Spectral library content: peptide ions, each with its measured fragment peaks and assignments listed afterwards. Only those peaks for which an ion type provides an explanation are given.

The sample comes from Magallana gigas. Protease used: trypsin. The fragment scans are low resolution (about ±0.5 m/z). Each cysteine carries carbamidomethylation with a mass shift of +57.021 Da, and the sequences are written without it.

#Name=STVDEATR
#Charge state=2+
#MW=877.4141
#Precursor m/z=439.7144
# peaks
(161.1, 3%) a2, (189.1, 8%) b2, (270.2, 8%) b3-H2O, (276.3, 3%) y2, (345.8, 9%) y6^2
(347.3, 4%) y3, (403.2, 3%) b4, (430.8, 100%) p-H2O^2, (476.3, 5%) y4, (477.3, 1%) y4 13C
(591.3, 24%) y5, (592.4, 5%) y5 13C, (690.4, 35%) y6, (691.4, 11%) y6 13C
Reliability: 99%

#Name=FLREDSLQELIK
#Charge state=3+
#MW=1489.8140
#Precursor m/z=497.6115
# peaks
(233.2, 8%) a2, (260.3, 8%) y2, (315.9, 8%) y5^2, (331.4, 11%) b5^2, (372.4, 14%) y6^2
(374.8, 12%) b6^2, (417.4, 68%) b3, (422.4, 20%) b7-H2O^2, (431.1, 19%) b7^2, (484.3, 11%) y4-H2O
(502.4, 8%) y4, (613.4, 11%) y5-NH3, (616.0, 73%) y10^2, (630.3, 100%) y5, (631.4, 23%) y5 13C
(661.3, 9%) b5, (743.4, 10%) y6, (748.4, 25%) b6, (749.4, 9%) b6 13C, (861.4, 9%) b7
Reliability: 99%